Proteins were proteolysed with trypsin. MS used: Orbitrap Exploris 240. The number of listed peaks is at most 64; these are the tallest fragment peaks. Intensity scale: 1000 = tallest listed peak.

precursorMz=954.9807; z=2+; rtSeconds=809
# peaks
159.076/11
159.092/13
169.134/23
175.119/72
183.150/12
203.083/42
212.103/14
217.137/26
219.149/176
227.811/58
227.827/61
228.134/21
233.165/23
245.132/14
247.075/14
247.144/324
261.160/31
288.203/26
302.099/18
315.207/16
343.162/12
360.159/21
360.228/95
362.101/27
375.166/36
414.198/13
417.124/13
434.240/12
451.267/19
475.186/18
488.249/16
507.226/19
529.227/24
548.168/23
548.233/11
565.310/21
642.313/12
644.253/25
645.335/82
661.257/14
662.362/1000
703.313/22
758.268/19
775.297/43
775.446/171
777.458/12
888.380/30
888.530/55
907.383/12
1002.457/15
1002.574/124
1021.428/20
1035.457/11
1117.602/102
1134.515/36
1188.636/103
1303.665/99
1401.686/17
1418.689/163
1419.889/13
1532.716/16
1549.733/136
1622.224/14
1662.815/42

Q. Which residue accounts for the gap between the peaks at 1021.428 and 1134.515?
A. The gap equals 113.087 and corresponds to leucine or isoleucine (L/I), which has a residue mass of 113.084.

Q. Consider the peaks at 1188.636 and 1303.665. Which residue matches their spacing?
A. Between the peaks lies a gap of 115.029, matching aspartate (D), for which the residue mass is 115.027.

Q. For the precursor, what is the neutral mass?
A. Using (m/z − 1.00728) × 2, the mass is 1907.947 Da.

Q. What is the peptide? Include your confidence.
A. VFIMDDADNLIPNYLR
Confidence in the match: 0.99

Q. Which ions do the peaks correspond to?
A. 175.119 is y1, 212.103 is int PN, 217.137 is int IM-CO, 219.149 is a2, 228.134 is int NL, 233.165 is int FI-CO, 245.132 is int IM, 247.075 is int MD, 247.144 is b2, 261.160 is int FI, 288.203 is y2, 302.099 is int DDA, 343.162 is int DNL, 360.159 is int IMD, 360.228 is b3, 362.101 is int MDD, 375.166 is int PNY, 414.198 is int ADNL, 417.124 is int DDAD, 434.240 is y3-NH3, 451.267 is y3, 475.186 is int IMDD, 488.249 is int IPNY, 507.226 is int FIMD, 565.310 is y4, 645.335 is y5-NH3, 662.362 is y5, 703.313 is b6-H2O, 775.446 is y6, 888.530 is y7, 907.383 is b8, 1002.574 is y8, 1021.428 is b9, 1117.602 is y9, 1134.515 is b10, 1188.636 is y10, 1303.665 is y11, 1418.689 is y12, 1532.716 is y13-NH3, 1549.733 is y13, 1662.815 is y14